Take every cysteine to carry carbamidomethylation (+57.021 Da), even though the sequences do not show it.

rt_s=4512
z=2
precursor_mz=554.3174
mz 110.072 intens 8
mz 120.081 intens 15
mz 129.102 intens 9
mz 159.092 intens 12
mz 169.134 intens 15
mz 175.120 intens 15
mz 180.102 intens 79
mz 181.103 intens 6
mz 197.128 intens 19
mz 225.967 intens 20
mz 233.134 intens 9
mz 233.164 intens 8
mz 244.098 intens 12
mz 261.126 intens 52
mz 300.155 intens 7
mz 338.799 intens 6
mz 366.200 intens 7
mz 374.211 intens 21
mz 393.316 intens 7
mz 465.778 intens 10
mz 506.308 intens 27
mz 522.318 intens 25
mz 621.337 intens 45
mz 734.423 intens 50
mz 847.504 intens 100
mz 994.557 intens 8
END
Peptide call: LM[Oxidation]LLDALFR (99%)
Precursor error: +4.0 ppm
Intensity explained: 66%
Cleavages seen: 6 of 8
Order not fixed by the main ion series: A6-F8
Fragment annotation: 175.120 -> y1, 506.308 -> y4, 621.337 -> y5, 734.423 -> y6, 847.504 -> y7, 994.557 -> y8, 261.126 -> b2, 374.211 -> b3, 197.128 -> b2-64, 233.134 -> a2, 522.318 -> prec-64^2, 300.155 -> int(LDA), 120.081 -> imm. F

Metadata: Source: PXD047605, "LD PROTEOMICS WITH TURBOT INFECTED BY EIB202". In terms of species, the sample is from Scophthalmus maximus. Enzymatic digestion was performed using trypsin. Instrument: Q Exactive HF; fragmentation: HCD.